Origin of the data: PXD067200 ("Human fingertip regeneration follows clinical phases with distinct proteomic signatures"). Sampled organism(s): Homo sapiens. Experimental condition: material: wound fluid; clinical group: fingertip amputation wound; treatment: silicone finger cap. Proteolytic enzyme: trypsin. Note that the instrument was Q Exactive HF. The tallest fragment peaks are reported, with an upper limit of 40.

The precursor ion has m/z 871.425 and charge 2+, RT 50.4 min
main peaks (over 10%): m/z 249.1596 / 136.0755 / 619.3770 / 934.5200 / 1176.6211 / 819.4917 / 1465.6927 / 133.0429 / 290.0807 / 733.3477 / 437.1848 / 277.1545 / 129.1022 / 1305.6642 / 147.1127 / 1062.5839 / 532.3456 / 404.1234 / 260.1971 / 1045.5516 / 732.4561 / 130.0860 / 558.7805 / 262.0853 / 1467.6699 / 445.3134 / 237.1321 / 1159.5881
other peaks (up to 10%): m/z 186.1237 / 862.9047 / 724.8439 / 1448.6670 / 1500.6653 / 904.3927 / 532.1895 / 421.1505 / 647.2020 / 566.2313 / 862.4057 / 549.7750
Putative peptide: YIC[Carbamidomethyl]ENQDSISSK[Carbamidomethyl]LK, 90%
Modifications: carbamidomethylation on C3 and carbamidomethylation on K12; Elemental formula: C73H120N20O27S; Calculated monoisotopic mass: 1740.8353 Da; Matched intensity: 89%; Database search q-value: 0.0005; Source protein: Albumin (ALB, P02768); Residues: 287-300; Taxon: Homo sapiens; Neutral mass: 1740.835 Da
Peaks accounted for:
- a2, 249.1596
- imm Y, 136.0755
- y5, 619.3770
- y8, 934.5200
- y10, 1176.6211
- y7, 819.4917
- y12, 1465.6927
- imm C(cam), 133.0429
- C[Carbamidomethyl]E internal, 290.0807
- y12(2+), 733.3477
- b3, 437.1848
- b2, 277.1545
- y1-H2O, 129.1022
- y11, 1305.6642
- y1, 147.1127
- y9, 1062.5839
- y4, 532.3456
- C[Carbamidomethyl]EN internal, 404.1234
- y2, 260.1971
- y9-NH3, 1045.5516
- y6, 732.4561
- y1-NH3, 130.0860
- C[Carbamidomethyl]E-CO internal, 262.0853
- y3, 445.3134
- y10-NH3, 1159.5881
- parent-NH3(2+), 862.9047
- y12-NH3(2+), 724.8439
- y12-NH3, 1448.6670
- b4, 566.2313